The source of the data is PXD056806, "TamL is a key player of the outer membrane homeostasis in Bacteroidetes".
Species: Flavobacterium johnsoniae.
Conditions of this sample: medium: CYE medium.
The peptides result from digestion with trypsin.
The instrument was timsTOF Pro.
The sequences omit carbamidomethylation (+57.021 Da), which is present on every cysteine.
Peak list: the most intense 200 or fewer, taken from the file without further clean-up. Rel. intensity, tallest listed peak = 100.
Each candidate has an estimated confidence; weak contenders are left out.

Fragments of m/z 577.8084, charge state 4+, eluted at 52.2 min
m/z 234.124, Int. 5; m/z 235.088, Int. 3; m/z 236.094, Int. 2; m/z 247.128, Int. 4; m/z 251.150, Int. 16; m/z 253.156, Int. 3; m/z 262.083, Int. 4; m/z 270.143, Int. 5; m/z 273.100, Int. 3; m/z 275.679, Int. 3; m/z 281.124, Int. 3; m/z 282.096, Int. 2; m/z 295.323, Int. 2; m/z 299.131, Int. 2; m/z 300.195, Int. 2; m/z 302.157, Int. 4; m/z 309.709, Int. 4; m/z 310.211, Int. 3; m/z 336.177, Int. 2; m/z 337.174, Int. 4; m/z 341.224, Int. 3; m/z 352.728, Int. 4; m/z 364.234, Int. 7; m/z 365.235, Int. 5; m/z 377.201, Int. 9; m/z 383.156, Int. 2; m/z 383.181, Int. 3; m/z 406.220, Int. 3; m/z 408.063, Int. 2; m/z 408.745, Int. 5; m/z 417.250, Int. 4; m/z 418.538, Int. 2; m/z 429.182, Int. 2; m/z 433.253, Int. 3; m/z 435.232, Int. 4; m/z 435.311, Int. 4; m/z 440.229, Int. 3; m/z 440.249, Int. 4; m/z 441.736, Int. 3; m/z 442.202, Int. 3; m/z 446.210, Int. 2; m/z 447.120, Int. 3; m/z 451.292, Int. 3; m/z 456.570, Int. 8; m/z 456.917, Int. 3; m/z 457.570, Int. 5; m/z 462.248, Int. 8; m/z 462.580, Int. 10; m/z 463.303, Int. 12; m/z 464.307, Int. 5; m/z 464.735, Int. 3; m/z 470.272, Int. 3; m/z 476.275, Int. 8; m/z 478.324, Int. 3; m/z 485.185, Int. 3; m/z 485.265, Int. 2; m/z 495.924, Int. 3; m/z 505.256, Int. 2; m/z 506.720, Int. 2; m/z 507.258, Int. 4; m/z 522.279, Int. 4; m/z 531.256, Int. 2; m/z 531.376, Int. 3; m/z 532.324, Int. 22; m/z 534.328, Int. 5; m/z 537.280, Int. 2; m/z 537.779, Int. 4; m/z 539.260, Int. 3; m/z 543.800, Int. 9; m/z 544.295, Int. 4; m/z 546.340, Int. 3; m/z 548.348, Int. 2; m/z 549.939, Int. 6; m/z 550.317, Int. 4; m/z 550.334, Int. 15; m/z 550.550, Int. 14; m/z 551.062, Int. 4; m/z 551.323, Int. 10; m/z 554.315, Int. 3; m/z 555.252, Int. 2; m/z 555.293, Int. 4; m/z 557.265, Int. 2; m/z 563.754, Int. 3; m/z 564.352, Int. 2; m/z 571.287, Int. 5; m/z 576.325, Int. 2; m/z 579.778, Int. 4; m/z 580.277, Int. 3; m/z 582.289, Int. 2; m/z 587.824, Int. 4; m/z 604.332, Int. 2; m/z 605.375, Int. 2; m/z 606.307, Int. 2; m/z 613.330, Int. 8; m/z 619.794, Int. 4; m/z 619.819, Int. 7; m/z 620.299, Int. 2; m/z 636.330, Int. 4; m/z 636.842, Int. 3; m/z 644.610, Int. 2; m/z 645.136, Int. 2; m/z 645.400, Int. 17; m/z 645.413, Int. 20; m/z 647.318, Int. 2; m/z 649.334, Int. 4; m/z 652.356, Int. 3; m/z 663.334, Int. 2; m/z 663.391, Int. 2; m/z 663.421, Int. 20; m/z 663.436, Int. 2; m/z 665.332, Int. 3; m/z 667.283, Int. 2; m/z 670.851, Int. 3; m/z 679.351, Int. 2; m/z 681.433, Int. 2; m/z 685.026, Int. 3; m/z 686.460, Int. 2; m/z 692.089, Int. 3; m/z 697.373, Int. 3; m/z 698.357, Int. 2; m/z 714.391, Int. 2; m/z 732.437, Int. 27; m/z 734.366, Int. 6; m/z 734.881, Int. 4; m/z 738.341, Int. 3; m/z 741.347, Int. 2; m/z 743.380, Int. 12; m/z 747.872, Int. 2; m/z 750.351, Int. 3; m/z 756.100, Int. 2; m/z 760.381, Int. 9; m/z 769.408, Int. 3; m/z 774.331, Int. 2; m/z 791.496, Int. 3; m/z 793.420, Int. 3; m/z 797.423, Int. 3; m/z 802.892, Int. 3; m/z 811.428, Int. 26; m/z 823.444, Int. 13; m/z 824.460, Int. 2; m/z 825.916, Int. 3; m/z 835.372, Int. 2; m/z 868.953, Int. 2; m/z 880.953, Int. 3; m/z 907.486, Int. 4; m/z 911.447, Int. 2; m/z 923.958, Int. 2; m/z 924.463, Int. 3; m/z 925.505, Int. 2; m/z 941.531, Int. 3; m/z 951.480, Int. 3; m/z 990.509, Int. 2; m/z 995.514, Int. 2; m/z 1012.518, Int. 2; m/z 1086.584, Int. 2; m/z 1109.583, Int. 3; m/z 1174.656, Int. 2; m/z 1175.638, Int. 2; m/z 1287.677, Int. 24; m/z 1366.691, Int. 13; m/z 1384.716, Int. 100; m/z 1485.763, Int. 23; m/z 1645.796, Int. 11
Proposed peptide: IHLVSICTPNSFKPTHVTEK
Posterior probability: 0.99
Mods: only the fixed ones
Chemical formula: C103H166N28O30S
Calculated mass: 2307.2045 Da
Bond coverage: 15 of 19
Species: Flavobacterium johnsoniae
Measured neutral mass: 2307.204 Da
Order not shown by the fragments: I1-H2, N10-S11, T18-K20
Ion assignments: 251.150 [b2] | 262.083 [int CT] | 364.234 [b3] | 377.201 [y3] | 406.220 [y7²⁺] | 435.232 [int PTHV] | 462.248 [y12³⁺] | 462.580 [y12³⁺ isotope] | 463.303 [b4] | 464.307 [b4 isotope] | 470.272 [y8²⁺] | 476.275 [y4] | 495.924 [y13³⁺] | 532.324 [b5-H2O] | 543.800 [y9²⁺] | 550.334 [b5] | 613.330 [y5] | 645.413 [b6-H2O] | 663.421 [b6] | 714.391 [y6] | 734.881 [y13-NH3²⁺] | 743.380 [y13²⁺] | 793.420 [y7-H2O] | 811.428 [y7] | 823.444 [b7] | 1086.584 [y9] | 1287.677 [y11] | 1366.691 [y12-H2O] | 1384.716 [y12] | 1485.763 [y13] | 1645.796 [y14]